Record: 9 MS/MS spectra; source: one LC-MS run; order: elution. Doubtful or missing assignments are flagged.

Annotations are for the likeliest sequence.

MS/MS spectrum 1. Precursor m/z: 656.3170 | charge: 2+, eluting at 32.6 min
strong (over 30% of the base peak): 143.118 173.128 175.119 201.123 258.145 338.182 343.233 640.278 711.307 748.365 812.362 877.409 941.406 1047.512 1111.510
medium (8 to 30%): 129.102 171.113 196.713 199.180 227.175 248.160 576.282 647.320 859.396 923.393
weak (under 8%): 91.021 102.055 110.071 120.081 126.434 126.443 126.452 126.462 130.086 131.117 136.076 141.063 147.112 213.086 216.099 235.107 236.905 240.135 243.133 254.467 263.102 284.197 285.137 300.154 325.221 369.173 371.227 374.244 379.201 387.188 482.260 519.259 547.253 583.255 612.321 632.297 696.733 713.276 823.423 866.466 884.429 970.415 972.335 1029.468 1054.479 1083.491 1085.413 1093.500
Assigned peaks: 147.112 y1 +K; 248.160 y2 +T; 379.201 y3 +M; 583.255 y5 +GM(+15.99); 640.278 y6 +G; 711.307 y7 +A; 812.362 y8 +T; 941.406 y9 +E; 1054.479 y10 +I; 1111.510 y11 +G; 201.123 b2 +SL; 258.145 b3 +G; 371.227 b4 +I; 129.102 y1-H2O; 130.086 y1-NH3; 519.259 y5-CH4SO; 576.282 y6-CH4SO; 647.320 y7-CH4SO; 748.365 y8-CH4SO; 877.409 y9-CH4SO; 923.393 y9-H2O; 1047.512 y11-CH4SO; 1093.500 y11-H2O; 547.253 y11-H2O++; 240.135 b3-H2O; 482.260 b5-H2O; 173.128 a2; 343.233 a4; 143.118 internal-LG-CO; 171.113 internal-LG; 243.133 internal-IE; 284.197 internal-LGI; 300.154 internal-GIE; 102.055 imm. E
Best hit: SLGIETAGGM(+15.99)MTK
Confidence in the match: strong
Other possibilities: none

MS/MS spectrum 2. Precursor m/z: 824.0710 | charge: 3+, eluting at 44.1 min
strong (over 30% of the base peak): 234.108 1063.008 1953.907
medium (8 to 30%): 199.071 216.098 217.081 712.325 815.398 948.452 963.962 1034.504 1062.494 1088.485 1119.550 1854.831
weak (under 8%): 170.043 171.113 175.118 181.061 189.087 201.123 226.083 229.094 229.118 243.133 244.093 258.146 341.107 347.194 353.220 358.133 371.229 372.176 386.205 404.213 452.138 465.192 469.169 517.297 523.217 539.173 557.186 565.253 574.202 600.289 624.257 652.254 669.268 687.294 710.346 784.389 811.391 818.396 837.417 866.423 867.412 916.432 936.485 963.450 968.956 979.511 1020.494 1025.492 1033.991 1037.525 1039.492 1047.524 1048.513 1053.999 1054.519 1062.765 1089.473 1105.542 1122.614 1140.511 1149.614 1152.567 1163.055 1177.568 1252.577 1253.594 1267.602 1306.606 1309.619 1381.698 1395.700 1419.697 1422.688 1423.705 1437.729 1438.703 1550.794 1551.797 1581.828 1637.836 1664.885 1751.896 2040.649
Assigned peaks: 234.108 y2 +SQ; 347.194 y3 +I; 404.213 y4 +G; 517.297 y5 +I; 229.094 b3 +GGN; 358.133 b4 +E; 574.202 b6 +ES; 687.294 b7 +L; 815.398 b8 +K; 916.432 b9 +T; 1088.485 b11 +GN(+0.98); 1854.831 b19; 1953.907 b20 +V; 1033.991 b21++ +I; 1062.494 b22++ +G; 216.098 y2-H2O; 217.081 y2-NH3; 386.205 y4-H2O; 1048.513 y21-NH3++; 341.107 b4-NH3; 469.169 b5-H2O; 557.186 b6-NH3; 968.956 b20-NH3++; 1025.492 b21-NH3++; 1053.999 b22-NH3++; 818.396 precursor-NH3+++; 171.113 internal-IG; 201.123 internal-SL; 226.083 internal-NE-H2O; 244.093 internal-NE; 258.146 internal-GIS; 371.229 internal-IGIS
Best hit: GGNEESLKTGN(+0.98)AGPRPAC(+57.02)GVIGISQ
Confidence in the match: strong
Other possibilities: none

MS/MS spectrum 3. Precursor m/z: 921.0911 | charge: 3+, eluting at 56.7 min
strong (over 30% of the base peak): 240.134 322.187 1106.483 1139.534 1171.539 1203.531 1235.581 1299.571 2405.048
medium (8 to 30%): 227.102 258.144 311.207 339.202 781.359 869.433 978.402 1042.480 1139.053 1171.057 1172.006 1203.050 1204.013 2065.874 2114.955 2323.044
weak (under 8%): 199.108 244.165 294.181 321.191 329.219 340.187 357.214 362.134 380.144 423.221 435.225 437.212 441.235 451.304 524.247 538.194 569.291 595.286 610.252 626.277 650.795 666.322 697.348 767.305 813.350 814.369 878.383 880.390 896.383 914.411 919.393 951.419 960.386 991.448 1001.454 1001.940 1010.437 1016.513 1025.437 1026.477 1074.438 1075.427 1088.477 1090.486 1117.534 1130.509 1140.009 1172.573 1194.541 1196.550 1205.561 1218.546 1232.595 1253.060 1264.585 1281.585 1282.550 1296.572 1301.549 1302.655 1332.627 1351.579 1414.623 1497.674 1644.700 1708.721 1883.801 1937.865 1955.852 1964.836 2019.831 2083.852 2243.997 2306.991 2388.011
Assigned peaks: 322.187 y2 +FR; 437.212 y3 +D; 524.247 y4 +S; 595.286 y5 +A; 666.322 y6 +A; 960.386 y8 +MM(+31.99); 1074.438 y9 +N; 1299.571 y11 +PK; 1414.623 y12 +D; 1708.721 y14 +M(+15.99)F; 1964.836 y16 +QQ; 2065.874 y17 +T; 2405.048 y20 +PEL; 1203.050 y20++; 258.144 b3 +AVS; 357.214 b4 +V; 1281.585 y11-H2O; 1282.550 y11-NH3; 2114.955 y18-CH4SO; 2243.997 y19-CH4SO; 2388.011 y20-NH3; 1194.541 y20-NH3++; 240.134 b3-H2O; 339.202 b4-H2O; 329.219 a4; 340.187 internal-PEL; 441.235 internal-PELT; 538.194 internal-QM(+15.99)FD; 569.291 internal-PELTQ; 697.348 internal-PELTQQ
Best hit: AVSVPELTQQM(+15.99)FDPKNMM(+31.99)AASDFR
Confidence in the match: weak
Other possibilities: AVSVPELTQQM(+15.99)FDPKNM(+31.99)MAASDFR, very weak
Localization is not certain.

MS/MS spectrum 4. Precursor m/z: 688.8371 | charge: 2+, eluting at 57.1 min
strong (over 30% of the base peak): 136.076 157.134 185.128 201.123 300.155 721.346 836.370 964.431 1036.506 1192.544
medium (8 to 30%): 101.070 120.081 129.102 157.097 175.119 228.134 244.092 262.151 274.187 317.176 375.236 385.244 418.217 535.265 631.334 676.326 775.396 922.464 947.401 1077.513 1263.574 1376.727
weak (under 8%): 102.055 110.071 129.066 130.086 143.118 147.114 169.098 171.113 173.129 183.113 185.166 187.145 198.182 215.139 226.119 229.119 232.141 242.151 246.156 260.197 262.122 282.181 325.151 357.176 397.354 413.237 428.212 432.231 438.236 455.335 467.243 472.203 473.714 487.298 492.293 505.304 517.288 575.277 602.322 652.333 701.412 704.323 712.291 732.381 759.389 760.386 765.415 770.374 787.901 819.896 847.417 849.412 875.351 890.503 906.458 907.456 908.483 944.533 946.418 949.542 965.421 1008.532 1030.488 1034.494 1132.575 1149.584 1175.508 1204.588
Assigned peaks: 175.119 y1 +R; 262.151 y2 +S; 375.236 y3 +I; 535.265 y4 +C(+57.02); 721.346 y5 +W; 836.370 y6 +D; 964.431 y7 +Q; 1077.513 y8 +I; 1192.544 y9 +D; 1263.574 y10 +A; 185.128 b2 +LA; 300.155 b3 +D; 413.237 b4 +I; 704.323 y5-NH3; 946.418 y7-H2O; 947.401 y7-NH3; 473.714 y7-H2O++; 1175.508 y9-NH3; 157.134 a2; 385.244 a4; 173.129 internal-IS-CO; 183.113 internal-IS-H2O; 201.123 internal-IS; 229.119 internal-DI; 242.151 internal-IQ; 244.092 internal-QD; 357.176 internal-DIQ; 428.212 internal-ADIQ; 472.203 internal-DIQD; 101.070 imm. Q
Best hit: LADIQDWC(+57.02)ISR
Confidence in the match: very strong
Other possibilities: none

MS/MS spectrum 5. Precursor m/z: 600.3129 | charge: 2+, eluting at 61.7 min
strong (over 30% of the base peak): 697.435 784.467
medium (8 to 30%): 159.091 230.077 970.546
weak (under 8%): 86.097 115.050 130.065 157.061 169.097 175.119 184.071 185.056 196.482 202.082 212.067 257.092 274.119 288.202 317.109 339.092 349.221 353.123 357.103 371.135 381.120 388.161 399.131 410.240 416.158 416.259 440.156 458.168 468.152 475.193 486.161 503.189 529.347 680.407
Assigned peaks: 175.119 y1 +R; 288.202 y2 +I; 416.259 y3 +Q; 529.347 y4 +L; 697.435 y6 +PA; 349.221 y6++; 784.467 y7 +S; 970.546 y8 +W; 230.077 b2 +NN(+0.98); 416.158 b3 +W; 503.189 b4 +S; 680.407 y6-NH3; 212.067 b2-H2O; 399.131 b3-NH3; 486.161 b4-NH3; 202.082 a2; 388.161 a3; 475.193 a4; 169.097 internal-PA; 274.119 internal-WS; 410.240 internal-PALQ; 86.097 imm. L/I; 159.091 imm. W
Best hit: NN(+0.98)WSPALQIR
Confidence in the match: moderate
Other possibilities: N(+0.98)NWSPALQIR, very weak
Localization is not certain.

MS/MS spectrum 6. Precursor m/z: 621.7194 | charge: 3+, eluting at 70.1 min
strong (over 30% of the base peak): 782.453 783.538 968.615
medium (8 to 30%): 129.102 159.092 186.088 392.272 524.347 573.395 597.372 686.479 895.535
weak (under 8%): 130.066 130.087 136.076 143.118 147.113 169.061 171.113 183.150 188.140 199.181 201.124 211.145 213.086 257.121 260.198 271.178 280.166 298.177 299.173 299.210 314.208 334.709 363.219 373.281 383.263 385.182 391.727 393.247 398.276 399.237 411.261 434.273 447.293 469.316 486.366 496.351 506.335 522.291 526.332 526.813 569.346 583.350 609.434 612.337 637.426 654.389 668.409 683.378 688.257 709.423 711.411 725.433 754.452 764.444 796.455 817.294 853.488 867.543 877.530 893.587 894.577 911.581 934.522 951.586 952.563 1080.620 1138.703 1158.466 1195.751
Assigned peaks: 147.113 y1 +K; 260.198 y2 +L; 373.281 y3 +L; 486.366 y4 +L; 573.395 y5 +S; 686.479 y6 +L; 783.538 y7 +P; 392.272 y7++; 911.581 y8 +Q; 968.615 y9 +G; 1195.751 y12 +GGI; 299.210 b3 +KAV; 398.276 b4 +V; 469.316 b5 +A; 526.332 b6 +G; 597.372 b7 +A; 668.409 b8 +A; 334.709 b8++; 725.433 b9 +G; 363.219 b9++; 782.453 b10 +G; 391.727 b10++; 895.535 b11 +I; 952.563 b12 +G; 1080.620 b13 +Q; 129.102 y1-H2O; 130.087 y1-NH3; 383.263 y7-H2O++; 893.587 y8-H2O; 894.577 y8-NH3; 447.293 y8-H2O++; 951.586 y9-NH3; 764.444 b10-H2O; 877.530 b11-H2O; 867.543 a11; 143.118 internal-AV-CO; 171.113 internal-AV; 183.150 internal-PL-CO; 186.088 internal-GQ; 201.124 internal-LS; 211.145 internal-PL; 280.166 internal-PLS-H2O; 298.177 internal-PLS; 299.173 internal-IGQ; 314.208 internal-LSL; 411.261 internal-PLSL; 524.347 internal-PLSLL; 637.426 internal-PLSLLL
Best hit: KAVVAGAAGGIGQPLSLLLK
Confidence in the match: very strong
Other possibilities: none

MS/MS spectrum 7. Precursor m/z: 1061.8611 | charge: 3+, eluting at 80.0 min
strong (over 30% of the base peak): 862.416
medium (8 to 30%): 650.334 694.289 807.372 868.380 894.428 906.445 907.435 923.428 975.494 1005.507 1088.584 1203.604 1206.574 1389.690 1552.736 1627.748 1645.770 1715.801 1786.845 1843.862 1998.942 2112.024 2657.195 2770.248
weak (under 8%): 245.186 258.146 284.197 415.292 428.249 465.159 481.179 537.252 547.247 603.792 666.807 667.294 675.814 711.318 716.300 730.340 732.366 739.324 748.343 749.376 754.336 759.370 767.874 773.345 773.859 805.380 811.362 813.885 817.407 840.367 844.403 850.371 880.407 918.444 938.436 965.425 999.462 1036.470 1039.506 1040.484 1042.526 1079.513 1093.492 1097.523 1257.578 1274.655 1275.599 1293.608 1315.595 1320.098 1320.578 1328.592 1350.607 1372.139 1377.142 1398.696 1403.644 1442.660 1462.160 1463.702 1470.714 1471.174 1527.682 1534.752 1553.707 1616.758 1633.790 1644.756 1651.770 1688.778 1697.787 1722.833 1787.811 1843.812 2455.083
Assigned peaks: 245.186 y2 +IL; 415.292 y4 +IG; 481.179 b5; 694.289 b7 +NV; 807.372 b8 +L; 906.445 b9 +V; 1005.507 b10 +V; 773.345 b16++; 1644.756 b17 +V; 1715.801 b18 +A; 1786.845 b19 +A; 1843.862 b20 +G; 999.462 b22++ +PG; 2455.083 b26; 1328.592 b29++ +GSG; 284.197 y3-H2O; 1527.682 b16-H2O; 1627.748 b17-NH3; 813.885 b17-H2O++; 1697.787 b18-H2O; 1320.098 b29-NH3++; 258.146 internal-SVA; 1645.770 b17 M+1
Best hit: GGDHNNVLVVGGHSDSVAAGPGINDDGSGIIGIL
Confidence in the match: strong
Other possibilities: none

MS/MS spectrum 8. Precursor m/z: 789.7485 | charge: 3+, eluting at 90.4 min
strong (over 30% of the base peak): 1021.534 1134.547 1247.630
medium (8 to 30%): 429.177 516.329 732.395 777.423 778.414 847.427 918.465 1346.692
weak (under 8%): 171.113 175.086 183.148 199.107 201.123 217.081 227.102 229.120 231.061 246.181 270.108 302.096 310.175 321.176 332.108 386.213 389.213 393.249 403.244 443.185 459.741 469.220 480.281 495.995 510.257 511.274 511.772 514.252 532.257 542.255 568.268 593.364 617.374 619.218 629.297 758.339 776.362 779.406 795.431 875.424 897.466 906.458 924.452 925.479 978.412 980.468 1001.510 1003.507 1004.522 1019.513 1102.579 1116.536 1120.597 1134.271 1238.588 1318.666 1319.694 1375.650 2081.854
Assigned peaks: 246.181 y2 +VK; 393.249 y3 +F; 480.281 y4 +S; 593.364 y5 +L; 795.431 y6 +W(+15.99); 1021.534 y8 +PE; 511.274 y8++; 1120.597 y9 +V; 403.244 b3 +RVF; 516.329 b4 +I; 617.374 b5 +T; 732.395 b6 +D; 847.427 b7 +D; 918.465 b8 +A; 459.741 b8++; 1019.513 b9 +T; 510.257 b9++; 1134.547 b10 +D; 1247.630 b11 +L; 1346.692 b12 +V; 777.423 y6-H2O; 778.414 y6-NH3; 389.213 y6-H2O++; 1102.579 y9-H2O; 386.213 b3-NH3; 1001.510 b9-H2O; 1116.536 b10-H2O; 199.107 internal-PE-CO; 201.123 internal-LS; 217.081 internal-TD; 227.102 internal-PE; 229.120 internal-DL; 231.061 internal-DD; 302.096 internal-DDA; 332.108 internal-TDD; 429.177 internal-PEW(+15.99); 776.362 internal-PEW(+15.99)LSF
Best hit: RVFITDDATDLVPEW(+15.99)LSFVK
Confidence in the match: moderate
Other possibilities: none

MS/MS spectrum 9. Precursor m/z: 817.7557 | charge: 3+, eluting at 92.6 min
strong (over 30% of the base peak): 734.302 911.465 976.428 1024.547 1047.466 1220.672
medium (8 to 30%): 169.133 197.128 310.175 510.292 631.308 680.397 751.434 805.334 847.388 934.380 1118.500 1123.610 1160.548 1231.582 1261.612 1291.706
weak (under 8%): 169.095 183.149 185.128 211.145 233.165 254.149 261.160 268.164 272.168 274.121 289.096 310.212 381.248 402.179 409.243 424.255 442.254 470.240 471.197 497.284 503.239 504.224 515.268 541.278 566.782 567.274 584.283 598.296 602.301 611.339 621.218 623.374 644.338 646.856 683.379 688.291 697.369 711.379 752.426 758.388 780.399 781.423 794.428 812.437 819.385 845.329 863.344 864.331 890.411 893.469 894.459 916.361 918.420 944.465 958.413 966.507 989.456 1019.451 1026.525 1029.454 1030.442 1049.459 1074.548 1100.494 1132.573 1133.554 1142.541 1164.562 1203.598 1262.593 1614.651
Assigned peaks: 310.175 y2 +YK; 409.243 y3 +V; 510.292 y4 +T; 623.374 y5 +I; 680.397 y6 +G; 751.434 y7 +A; 911.465 y8 +C(+57.02); 1024.547 y9 +L; 1123.610 y10 +V; 1220.672 y11 +P; 1291.706 y12 +A; 211.145 b2 +IP; 734.302 b6; 847.388 b7 +L; 976.428 b8 +E; 1047.466 b9 +A; 1160.548 b10 +I; 1231.582 b11 +A; 794.428 y15-NH3++; 958.413 b8-H2O; 1029.454 b9-H2O; 1030.442 b9-NH3; 1142.541 b10-H2O; 183.149 a2; 819.385 a7; 1203.598 a11; 169.095 internal-AP; 169.133 internal-PV-CO; 185.128 internal-AI; 197.128 internal-PV; 268.164 internal-APV; 274.121 internal-LC(+57.02); 289.096 internal-C(+57.02)AG; 310.212 internal-PVL; 381.248 internal-IAPV; 402.179 internal-LC(+57.02)AG; 470.240 internal-PVLC(+57.02); 541.278 internal-PVLC(+57.02)A; 598.296 internal-PVLC(+57.02)AG; 621.218 internal-PKEC(+47.98)D
Best hit: IPKEC(+47.98)DLEAIAPVLC(+57.02)AGITVYK
Confidence in the match: strong
Other possibilities: none

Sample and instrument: The sample material stems from Sordaria macrospora. Recorded for this sample: strain: R19027 (wild type); genotype: wild type; genome: PRJNA391581; material: mycelium; time: 7 days; medium: BMM liquid medium; method: trypsin digestion, pH 8. Enzyme: trypsin.